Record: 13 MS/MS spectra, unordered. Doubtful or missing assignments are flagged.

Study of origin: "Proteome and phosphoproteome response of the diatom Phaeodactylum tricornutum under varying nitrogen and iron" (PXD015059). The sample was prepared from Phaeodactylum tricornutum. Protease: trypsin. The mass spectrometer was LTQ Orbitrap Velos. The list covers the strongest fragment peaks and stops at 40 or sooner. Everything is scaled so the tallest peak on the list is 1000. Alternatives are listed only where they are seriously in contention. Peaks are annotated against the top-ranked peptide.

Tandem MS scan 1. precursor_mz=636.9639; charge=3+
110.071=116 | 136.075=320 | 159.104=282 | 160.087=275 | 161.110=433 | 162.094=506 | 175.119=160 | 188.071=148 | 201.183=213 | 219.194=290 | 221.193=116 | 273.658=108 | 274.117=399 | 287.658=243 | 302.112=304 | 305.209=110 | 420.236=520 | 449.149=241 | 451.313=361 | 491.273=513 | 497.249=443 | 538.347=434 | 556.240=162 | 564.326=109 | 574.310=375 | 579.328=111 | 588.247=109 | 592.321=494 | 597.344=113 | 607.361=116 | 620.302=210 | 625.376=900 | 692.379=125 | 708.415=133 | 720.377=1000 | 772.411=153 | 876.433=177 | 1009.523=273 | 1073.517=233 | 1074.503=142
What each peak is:
| m/z | ion |
|---|---|
| 136.08 | Y immonium |
| 305.21 | intact tag |
| 420.24 | b1 |
| 451.31 | y1 |
| 491.27 | b2 |
| 538.35 | y2 |
| 564.33 | a3 |
| 574.31 | b3-H2O |
| 592.32 | b3 |
| 607.36 | y3-H2O |
| 625.38 | y3 |
| 692.38 | a4 |
| 708.42 | y4-CH4SO |
| 720.38 | b4 |
| 772.41 | y4 |
| 876.43 | b6-H3PO4 |
Candidates:
* (+304.21)-DATQS(+79.97)SYM(+15.99)SSK(+304.21)	0.60
* (+304.21)-DATQSS(+79.97)YM(+15.99)SSK(+304.21)	0.35
Protein match: Histidine kinase/HSP90-like ATPase domain-containing protein (PHATRDRAFT_55230, B7GES3); Residues: 599-609; Measured neutral mass: 1907.870 Da

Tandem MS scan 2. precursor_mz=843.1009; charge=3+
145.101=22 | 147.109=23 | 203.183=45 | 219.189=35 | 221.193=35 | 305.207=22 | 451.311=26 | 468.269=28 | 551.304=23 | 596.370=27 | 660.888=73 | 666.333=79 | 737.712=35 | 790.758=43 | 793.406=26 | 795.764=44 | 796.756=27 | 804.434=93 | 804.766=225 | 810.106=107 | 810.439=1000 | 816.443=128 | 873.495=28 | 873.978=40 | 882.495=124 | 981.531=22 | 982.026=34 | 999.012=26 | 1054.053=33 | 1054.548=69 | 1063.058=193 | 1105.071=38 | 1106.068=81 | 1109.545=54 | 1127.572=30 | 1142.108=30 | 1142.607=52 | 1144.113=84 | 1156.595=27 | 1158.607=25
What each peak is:
| m/z | ion |
|---|---|
| 451.31 | y1 |
| 468.27 | b1 |
| 551.30 | b2-H3PO4 |
| 596.37 | y8++ |
| 660.89 | y9++ |
| 666.33 | b3-H3PO4 |
| 810.44 | prec-H3PO4+++ |
| 873.50 | y13-H2O++ |
| 873.98 | y13-NH3++ |
| 882.50 | y13++ |
| 981.53 | y15-H3PO4++ |
| 982.03 | y15-H3PO4++ iso1 |
| 1109.55 | b7-H3PO4 |
Candidates:
* (+304.21)-YT(+79.97)DTRADEAERGITIK(+304.21)	0.80
* (+304.21)-YTDT(+79.97)RADEAERGITIK(+304.21)	0.10
Protein match: Tr-type G domain-containing protein (PTTT1_LOCUS10887, A0A8J9X4D6); Residues: 48-63; Measured neutral mass: 2526.281 Da

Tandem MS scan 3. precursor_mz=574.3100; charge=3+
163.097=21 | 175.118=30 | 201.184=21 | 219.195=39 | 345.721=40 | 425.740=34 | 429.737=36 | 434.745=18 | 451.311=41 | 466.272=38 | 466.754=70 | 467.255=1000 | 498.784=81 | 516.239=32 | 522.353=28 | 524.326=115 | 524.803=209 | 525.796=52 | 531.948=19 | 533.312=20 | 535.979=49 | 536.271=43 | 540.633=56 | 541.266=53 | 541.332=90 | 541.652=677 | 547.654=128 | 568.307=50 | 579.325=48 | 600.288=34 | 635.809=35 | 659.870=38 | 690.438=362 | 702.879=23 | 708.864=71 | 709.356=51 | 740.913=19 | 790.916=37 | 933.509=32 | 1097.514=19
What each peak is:
| m/z | ion |
|---|---|
| 345.72 | y4++ |
| 425.74 | b4++ |
| 451.31 | y1 |
| 467.26 | b5-H3PO4++ |
| 516.24 | b5++ |
| 522.35 | y2 |
| 541.65 | prec-H3PO4+++ |
| 568.31 | prec-H2O+++ |
| 600.29 | b7++ |
| 635.81 | b8++ |
| 690.44 | y4 |
| 933.51 | b5-H3PO4 |
Candidates:
* (+304.21)-YRPET(+79.97)PAAK(+304.21)	0.85
* other	0.15
Formula: C60[13C]14H122N19[15N]2O23P; Intensity explained: 61%; Bond coverage: 4 of 8; Protein match: 60S ribosomal protein L7a (PHATRDRAFT_23079, B7GA10); Residues: 94-102; Measured neutral mass: 1719.908 Da

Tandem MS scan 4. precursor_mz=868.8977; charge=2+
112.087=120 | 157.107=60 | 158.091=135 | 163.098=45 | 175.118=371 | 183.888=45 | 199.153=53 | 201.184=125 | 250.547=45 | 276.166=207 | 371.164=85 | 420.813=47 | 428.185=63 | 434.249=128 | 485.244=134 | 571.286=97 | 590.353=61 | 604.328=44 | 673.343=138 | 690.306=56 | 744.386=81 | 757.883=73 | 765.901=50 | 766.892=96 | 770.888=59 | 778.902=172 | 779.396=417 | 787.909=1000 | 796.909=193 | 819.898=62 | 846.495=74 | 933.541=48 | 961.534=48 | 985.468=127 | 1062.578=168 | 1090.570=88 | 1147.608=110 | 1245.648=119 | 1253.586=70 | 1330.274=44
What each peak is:
| m/z | ion |
|---|---|
| 112.09 | R-NH3 immonium |
| 157.11 | y1-H2O |
| 158.09 | y1-NH3 |
| 175.12 | y1 |
| 276.17 | y2 |
| 434.25 | b1 |
| 590.35 | b2 |
| 744.39 | b5-NH3 |
| 819.90 | prec-H3PO4++ |
| 933.54 | a7 |
| 961.53 | b7 |
| 1062.58 | a8 |
| 1090.57 | b8 |
| 1147.61 | b9 |
Candidates:
* (+304.21)-ERGGGLSEGM(+15.99)S(+79.97)TR	0.85
* (+304.21)-ERGGGLSEGM(+15.99)ST(+79.97)R	0.10
Formula: C58[13C]7H114N22[15N]O28PS; Intensity explained: 33%; Bond coverage: 7 of 12; Protein match: Uncharacterized protein (PHATRDRAFT_35416, B7FYG2); Residues: 80-92; Measured neutral mass: 1735.781 Da

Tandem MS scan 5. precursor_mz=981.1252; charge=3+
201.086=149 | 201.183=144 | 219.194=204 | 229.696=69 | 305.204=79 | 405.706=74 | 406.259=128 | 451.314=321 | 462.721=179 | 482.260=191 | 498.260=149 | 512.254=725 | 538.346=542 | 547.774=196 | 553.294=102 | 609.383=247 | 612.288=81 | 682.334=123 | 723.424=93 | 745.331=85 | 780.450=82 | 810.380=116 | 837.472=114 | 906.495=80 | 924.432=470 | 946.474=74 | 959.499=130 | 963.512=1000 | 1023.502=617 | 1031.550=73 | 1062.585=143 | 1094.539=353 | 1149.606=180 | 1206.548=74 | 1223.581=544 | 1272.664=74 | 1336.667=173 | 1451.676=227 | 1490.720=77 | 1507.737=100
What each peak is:
| m/z | ion |
|---|---|
| 201.09 | internal AE |
| 406.26 | b1 |
| 451.31 | y1 |
| 482.26 | y8-H3PO4++ |
| 538.35 | y2 |
| 553.29 | b2 |
| 609.38 | y3 |
| 682.33 | b3 |
| 723.42 | y4 |
| 780.45 | y5 |
| 810.38 | b4 |
| 837.47 | y6 |
| 906.50 | y7-H3PO4 |
| 924.43 | b5 |
| 959.50 | b6-CH4SO |
| 963.51 | y8-H3PO4 |
| 1023.50 | b6 |
| 1062.59 | y9-H3PO4 |
| 1094.54 | b7 |
| 1149.61 | y10-H3PO4 |
| 1206.55 | b8-NH3 |
| 1223.58 | b8 |
| 1272.66 | b9-CH4SO |
| 1336.67 | b9 |
| 1451.68 | b10 |
| 1490.72 | b11-H2O |
| 1507.74 | y14-H3PO4 |
Candidates:
* (+304.21)-TM(+15.99)EQNVAELDGGESVGS(+79.97)GGNASK(+304.21)	0.99
Formula: C102[13C]14H194N33[15N]2O49PS; Intensity explained: 75%; Bond coverage: 16 of 22; Protein match: Mechanosensitive ion channel MscS domain-containing protein (PHATRDRAFT_45221, B7FWW3); Residues: 594-616; Measured neutral mass: 2940.354 Da

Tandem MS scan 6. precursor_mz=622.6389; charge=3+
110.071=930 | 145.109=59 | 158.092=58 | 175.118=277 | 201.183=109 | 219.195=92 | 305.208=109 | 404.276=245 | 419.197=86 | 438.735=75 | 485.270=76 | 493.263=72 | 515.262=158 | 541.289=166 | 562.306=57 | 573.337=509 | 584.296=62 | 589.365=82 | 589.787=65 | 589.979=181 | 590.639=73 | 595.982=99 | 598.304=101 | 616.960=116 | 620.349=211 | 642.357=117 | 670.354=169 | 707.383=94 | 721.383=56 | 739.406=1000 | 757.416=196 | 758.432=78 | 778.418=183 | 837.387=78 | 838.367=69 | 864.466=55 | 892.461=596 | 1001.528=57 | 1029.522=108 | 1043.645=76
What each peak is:
| m/z | ion |
|---|---|
| 110.07 | H immonium |
| 158.09 | y1-NH3 |
| 175.12 | y1 |
| 305.21 | intact tag |
| 404.28 | b1 |
| 419.20 | y7++ |
| 438.74 | y8-H3PO4++ |
| 515.26 | b7++ |
| 573.34 | y5 |
| 589.98 | prec-H3PO4+++ |
| 598.30 | b9-H3PO4++ |
| 616.96 | prec-NH3+++ |
| 620.35 | b3 |
| 642.36 | y6-H3PO4 |
| 707.38 | b4 |
| 739.41 | y7-H3PO4 |
| 778.42 | b5 |
| 837.39 | y7 |
| 864.47 | a6 |
| 892.46 | b6 |
| 1001.53 | a7 |
| 1029.52 | b7 |
Candidates:
* (+304.21)-VTDSANHPS(+79.97)PSTLR	0.99
Formula: C68[13C]7H125N23[15N]O29P; Intensity explained: 76%; Bond coverage: 8 of 13; Protein match: Potential chitinase (PHATRDRAFT_47761, B7G4T5); Residues: 246-259; Measured neutral mass: 1864.895 Da

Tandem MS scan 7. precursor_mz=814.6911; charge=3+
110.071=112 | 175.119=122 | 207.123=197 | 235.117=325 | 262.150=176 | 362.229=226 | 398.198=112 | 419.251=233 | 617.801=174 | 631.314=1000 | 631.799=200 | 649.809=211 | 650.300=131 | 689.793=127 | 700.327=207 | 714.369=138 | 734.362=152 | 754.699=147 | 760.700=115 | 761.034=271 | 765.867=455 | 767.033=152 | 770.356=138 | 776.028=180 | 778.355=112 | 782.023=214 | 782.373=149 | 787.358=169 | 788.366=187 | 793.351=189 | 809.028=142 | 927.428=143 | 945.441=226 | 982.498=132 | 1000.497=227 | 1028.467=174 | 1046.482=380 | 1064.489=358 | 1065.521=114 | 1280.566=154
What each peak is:
| m/z | ion |
|---|---|
| 110.07 | H immonium |
| 175.12 | y1 |
| 207.12 | internal PH-CO |
| 235.12 | internal PH |
| 262.15 | y2 |
| 362.23 | b1 |
| 419.25 | b2 |
| 631.31 | y6 |
| 649.81 | b10++ |
| 689.79 | y13++ |
| 700.33 | b11++ |
| 714.37 | b5-CH4SO |
| 770.36 | b13-H2O++ |
| 782.02 | prec-H3PO4+++ |
| 787.36 | y8-H3PO4 |
| 809.03 | prec-NH3+++ |
| 945.44 | y10-H3PO4 |
| 1000.50 | b8-CH4SO |
| 1046.48 | b8-H2O |
| 1064.49 | b8 |
Candidates:
* (+304.21)-GGPM(+15.99)DQASPHTASSS(+79.97)PSANSR	0.70
* (+304.21)-GGPM(+15.99)DQASPHTASS(+79.97)SPSANSR	0.10
* (+304.21)-GGPM(+15.99)DQASPHTAS(+79.97)SSPSANSR	0.05
Protein match: Myosin B (C6JVY4); Residues: 1912-1932; Measured neutral mass: 2441.051 Da

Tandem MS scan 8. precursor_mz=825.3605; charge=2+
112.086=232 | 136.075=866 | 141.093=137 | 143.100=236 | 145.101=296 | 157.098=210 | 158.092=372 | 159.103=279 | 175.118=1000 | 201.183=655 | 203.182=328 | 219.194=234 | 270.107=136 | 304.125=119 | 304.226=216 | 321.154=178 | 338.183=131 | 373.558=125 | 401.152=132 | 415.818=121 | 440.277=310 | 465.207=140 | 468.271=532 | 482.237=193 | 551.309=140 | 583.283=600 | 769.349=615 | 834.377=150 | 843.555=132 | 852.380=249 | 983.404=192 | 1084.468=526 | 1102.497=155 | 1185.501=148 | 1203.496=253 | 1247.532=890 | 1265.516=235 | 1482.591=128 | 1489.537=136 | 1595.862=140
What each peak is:
| m/z | ion |
|---|---|
| 112.09 | R-NH3 immonium |
| 136.08 | Y immonium |
| 158.09 | y1-NH3 |
| 175.12 | y1 |
| 321.15 | y2-NH3 |
| 338.18 | y2 |
| 440.28 | a1 |
| 465.21 | y4-NH3 |
| 468.27 | b1 |
| 482.24 | y4 |
| 551.31 | b2-H2O |
| 583.28 | y5 |
| 769.35 | y7 |
| 852.38 | y8-H3PO4 |
| 1084.47 | y10-H3PO4 |
Candidates:
* (+304.21)-YTMT(+79.97)GETGSYR	0.85
* (+304.21)-YT(+79.97)MTGETGSYR	0.15
Formula: C60[13C]7H105N17[15N]O26PS; Intensity explained: 51%; Bond coverage: 6 of 10; Protein match: Protein kinase domain-containing protein (PTTT1_LOCUS21391, A0A8J9X275); Residues: 129-139; Measured neutral mass: 1648.706 Da

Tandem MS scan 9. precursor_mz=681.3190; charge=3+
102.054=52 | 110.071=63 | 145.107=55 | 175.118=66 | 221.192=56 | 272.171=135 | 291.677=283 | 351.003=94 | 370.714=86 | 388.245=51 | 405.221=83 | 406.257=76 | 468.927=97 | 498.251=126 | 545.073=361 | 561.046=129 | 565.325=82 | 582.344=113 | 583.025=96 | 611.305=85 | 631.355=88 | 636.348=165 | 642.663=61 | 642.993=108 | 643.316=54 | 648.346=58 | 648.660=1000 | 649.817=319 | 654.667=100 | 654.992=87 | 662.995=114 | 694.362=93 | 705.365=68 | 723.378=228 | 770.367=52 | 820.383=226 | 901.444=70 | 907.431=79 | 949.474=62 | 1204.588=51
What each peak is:
| m/z | ion |
|---|---|
| 102.05 | E immonium |
| 175.12 | y1 |
| 272.17 | y2 |
| 291.68 | y5++ |
| 370.71 | y7++ |
| 405.22 | y8-H3PO4++ |
| 406.26 | b1 |
| 498.25 | y10-H3PO4++ |
| 565.33 | y5-NH3 |
| 582.34 | y5 |
| 611.31 | y12-H3PO4++ |
| 636.35 | b3 |
| 648.66 | prec-H3PO4+++ |
| 705.37 | b4-H2O |
| 723.38 | b4 |
| 949.47 | b6 |
Candidates:
* (+304.21)-TTESPEADS(+79.97)SAPGRPR	0.70
* (+304.21)-TTESPEADSS(+79.97)APGRPR	0.25
Protein match: Uncharacterized protein (PTTT1_LOCUS19209, A0A8J9TBD9); Residues: 256-271; Measured neutral mass: 2040.935 Da

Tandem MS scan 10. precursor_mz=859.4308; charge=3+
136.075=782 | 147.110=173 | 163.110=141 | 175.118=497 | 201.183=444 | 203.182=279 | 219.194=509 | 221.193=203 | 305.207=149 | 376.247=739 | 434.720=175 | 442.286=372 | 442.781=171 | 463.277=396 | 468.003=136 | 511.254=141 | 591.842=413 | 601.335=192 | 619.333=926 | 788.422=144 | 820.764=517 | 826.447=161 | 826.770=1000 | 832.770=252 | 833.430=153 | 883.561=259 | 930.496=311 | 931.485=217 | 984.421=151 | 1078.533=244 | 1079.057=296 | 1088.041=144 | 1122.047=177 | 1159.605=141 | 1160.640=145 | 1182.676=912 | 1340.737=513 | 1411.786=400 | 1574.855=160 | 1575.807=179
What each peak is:
| m/z | ion |
|---|---|
| 136.08 | Y immonium |
| 175.12 | y1 |
| 376.25 | b1 |
| 442.29 | y4++ |
| 463.28 | b2 |
| 591.84 | y7++ |
| 619.33 | b4-H3PO4 |
| 826.77 | prec-H3PO4+++ |
| 883.56 | y4 |
| 930.50 | y14++ |
| 984.42 | b7-H2O |
| 1182.68 | y7 |
| 1340.74 | y9 |
| 1411.79 | y10 |
| 1574.86 | y11 |
Candidates:
* (+304.21)-ASSS(+79.97)PSTYAGTPSDK(+304.21)YIR	0.80
* (+304.21)-ASS(+79.97)SPSTYAGTPSDK(+304.21)YIR	0.20
Protein match: BZIP domain-containing protein (PTTT1_LOCUS9402, A0A8J9T0I0); Residues: 244-261; Measured neutral mass: 2575.271 Da

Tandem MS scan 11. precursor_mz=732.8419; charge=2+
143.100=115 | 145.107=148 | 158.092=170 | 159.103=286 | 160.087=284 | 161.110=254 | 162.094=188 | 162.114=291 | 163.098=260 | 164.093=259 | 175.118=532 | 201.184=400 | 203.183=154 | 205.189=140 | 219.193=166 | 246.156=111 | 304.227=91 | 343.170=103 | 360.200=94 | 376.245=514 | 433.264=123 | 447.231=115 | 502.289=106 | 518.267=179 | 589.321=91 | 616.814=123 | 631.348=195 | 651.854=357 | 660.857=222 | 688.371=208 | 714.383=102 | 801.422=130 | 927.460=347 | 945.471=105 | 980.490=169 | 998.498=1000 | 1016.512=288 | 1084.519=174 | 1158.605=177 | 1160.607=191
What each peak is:
| m/z | ion |
|---|---|
| 158.09 | y1-NH3 |
| 175.12 | y1 |
| 246.16 | y2 |
| 343.17 | y3-NH3 |
| 360.20 | y3 |
| 376.25 | b1 |
| 433.26 | b2 |
| 447.23 | y4 |
| 502.29 | b3-H3PO4 |
| 518.27 | y5 |
| 589.32 | b4-H3PO4 |
| 631.35 | y6 |
| 714.38 | y7-CH4SO |
| 801.42 | y8-CH4SO |
Candidates:
* (+304.21)-AGS(+79.97)SM(+15.99)LASNAR	0.80
* (+304.21)-AGSS(+79.97)M(+15.99)LASNAR	0.20
Protein match: Uncharacterized protein (PTTT1_LOCUS10770, A0A8J9SR92); Residues: 275-285; Measured neutral mass: 1463.669 Da

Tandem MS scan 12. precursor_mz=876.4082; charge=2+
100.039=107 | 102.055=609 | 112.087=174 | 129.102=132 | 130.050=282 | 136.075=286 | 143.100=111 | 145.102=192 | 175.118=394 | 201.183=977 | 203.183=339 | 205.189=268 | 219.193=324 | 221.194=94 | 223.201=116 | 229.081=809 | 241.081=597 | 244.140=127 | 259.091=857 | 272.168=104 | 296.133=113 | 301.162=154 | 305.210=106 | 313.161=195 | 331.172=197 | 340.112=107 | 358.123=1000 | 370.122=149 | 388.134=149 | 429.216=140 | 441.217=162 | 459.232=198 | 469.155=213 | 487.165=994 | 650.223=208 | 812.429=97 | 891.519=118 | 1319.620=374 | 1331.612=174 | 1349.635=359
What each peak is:
| m/z | ion |
|---|---|
| 100.04 | b1 |
| 102.06 | E immonium |
| 112.09 | R-NH3 immonium |
| 136.08 | Y immonium |
| 175.12 | y1 |
| 229.08 | b2 |
| 244.14 | y2-H3PO4 |
| 305.21 | intact tag |
| 331.17 | y3-H3PO4 |
| 340.11 | b3-H2O |
| 358.12 | b3 |
| 370.12 | internal EEE-H2O |
| 388.13 | internal EEE |
| 459.23 | y4-H3PO4 |
| 469.16 | b4-H2O |
| 487.17 | b4 |
| 650.22 | b5 |
| 891.52 | y5-H3PO4 |
Candidates:
* (+42.01)-GEEEYLK(+304.21)QSS(+79.97)R	0.95
Formula: C64[13C]7H115N19[15N]O29P; Intensity explained: 49%; Bond coverage: 6 of 10; Protein match: Uncharacterized protein (PTTT1_LOCUS13745, A0A8J9T2C8); Residues: 2-12; Measured neutral mass: 1750.802 Da

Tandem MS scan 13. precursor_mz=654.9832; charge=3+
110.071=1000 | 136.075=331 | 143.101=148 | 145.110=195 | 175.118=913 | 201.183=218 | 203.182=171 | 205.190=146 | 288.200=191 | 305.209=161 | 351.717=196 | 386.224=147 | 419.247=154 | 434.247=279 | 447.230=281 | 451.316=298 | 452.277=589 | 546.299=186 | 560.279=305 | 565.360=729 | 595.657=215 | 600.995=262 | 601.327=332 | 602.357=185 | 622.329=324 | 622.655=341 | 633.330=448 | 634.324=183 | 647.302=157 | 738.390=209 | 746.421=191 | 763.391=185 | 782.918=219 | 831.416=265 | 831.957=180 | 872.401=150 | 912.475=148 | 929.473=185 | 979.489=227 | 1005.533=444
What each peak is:
| m/z | ion |
|---|---|
| 110.07 | H immonium |
| 175.12 | y1 |
| 351.72 | b3++ |
| 386.22 | b4-H3PO4++ |
| 447.23 | y4 |
| 452.28 | b1 |
| 546.30 | y5 |
| 560.28 | b7-H3PO4++ |
| 565.36 | b2 |
| 622.33 | prec-H3PO4+++ |
| 633.33 | y6 |
| 738.39 | b11-H3PO4++ |
| 746.42 | y7 |
| 929.47 | y9-H2O |
| 1005.53 | b6-H3PO4 |
Candidates:
* (+304.21)-FLHS(+79.97)M(+15.99)SNLSVGQSR	0.65
* (+304.21)-FLHSM(+15.99)S(+79.97)NLSVGQSR	0.35
Protein match: AAA+ ATPase domain-containing protein (PHATRDRAFT_41501, B7GEE1); Residues: 426-439; Measured neutral mass: 1961.928 Da